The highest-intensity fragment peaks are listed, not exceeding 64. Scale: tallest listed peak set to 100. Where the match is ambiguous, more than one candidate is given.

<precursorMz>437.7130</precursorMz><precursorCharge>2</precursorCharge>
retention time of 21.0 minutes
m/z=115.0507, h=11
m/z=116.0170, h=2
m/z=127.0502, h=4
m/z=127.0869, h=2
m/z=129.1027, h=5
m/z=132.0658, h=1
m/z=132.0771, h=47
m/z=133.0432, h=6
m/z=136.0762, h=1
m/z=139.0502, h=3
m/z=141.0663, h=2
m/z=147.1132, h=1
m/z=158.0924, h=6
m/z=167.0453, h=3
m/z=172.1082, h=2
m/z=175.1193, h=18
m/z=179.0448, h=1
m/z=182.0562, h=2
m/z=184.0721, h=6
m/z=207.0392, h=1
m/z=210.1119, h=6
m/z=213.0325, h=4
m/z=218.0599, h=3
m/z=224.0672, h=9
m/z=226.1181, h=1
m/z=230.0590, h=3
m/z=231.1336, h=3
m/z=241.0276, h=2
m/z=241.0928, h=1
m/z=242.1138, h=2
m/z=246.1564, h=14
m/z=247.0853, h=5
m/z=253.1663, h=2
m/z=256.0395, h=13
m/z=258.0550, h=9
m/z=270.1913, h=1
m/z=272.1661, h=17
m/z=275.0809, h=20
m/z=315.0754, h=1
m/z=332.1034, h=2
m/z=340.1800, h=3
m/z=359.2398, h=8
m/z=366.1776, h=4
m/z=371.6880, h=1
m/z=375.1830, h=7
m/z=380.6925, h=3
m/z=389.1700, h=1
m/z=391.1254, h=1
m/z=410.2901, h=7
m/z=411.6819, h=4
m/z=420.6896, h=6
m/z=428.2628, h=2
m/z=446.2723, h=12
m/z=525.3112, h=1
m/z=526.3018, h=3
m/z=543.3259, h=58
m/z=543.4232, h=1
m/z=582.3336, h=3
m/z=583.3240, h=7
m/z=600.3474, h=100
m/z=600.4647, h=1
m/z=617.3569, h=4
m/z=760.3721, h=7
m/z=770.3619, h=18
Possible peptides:
#1 NC(+57.02)GPSLAR (confidence 99%)
Formula: C34H59N13O12S
Calculated monoisotopic mass: 873.4127 Da
Precursor mass error: -1.4 ppm
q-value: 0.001
From protein: Spore coat protein (CD630_23990, Q181Y3)
Protein's organism: Clostridioides difficile
Observed mass: 873.411 Da
Peaks accounted for: y1 +R 175.1193 | y2 +A 246.1564 | y3 +L 359.2398 | y4 +S 446.2723 | y5 +P 543.3259 | y5^2+ 272.1661 | y6 +G 600.3474 | y7 +C(+57.02) 760.3721 | y7^2+ 380.6925 | b2 +NC(+57.02) 275.0809 | b3 +G 332.1034 | y1-17 158.0924 | y4-18 428.2628 | y5-18 525.3112 | y5-17 526.3018 | y6-18 582.3336 | y6-17 583.3240 | y7-18^2+ 371.6880 | b2-17 258.0550 | b3-17 315.0754 | a2 247.0853 | int C(+57.02)G 218.0599 | int GPS 242.1138 | imm. C(cam) 133.0432

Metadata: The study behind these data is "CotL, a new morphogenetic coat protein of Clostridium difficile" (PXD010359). The sample was prepared from Clostridioides difficile 630. Sample conditions: strain: 630; material: spores; extract: total spore proteins, urea 8 M. Peptides were produced with trypsin as the protease. MS2 spectra: HCD, acquired on Q Exactive HF.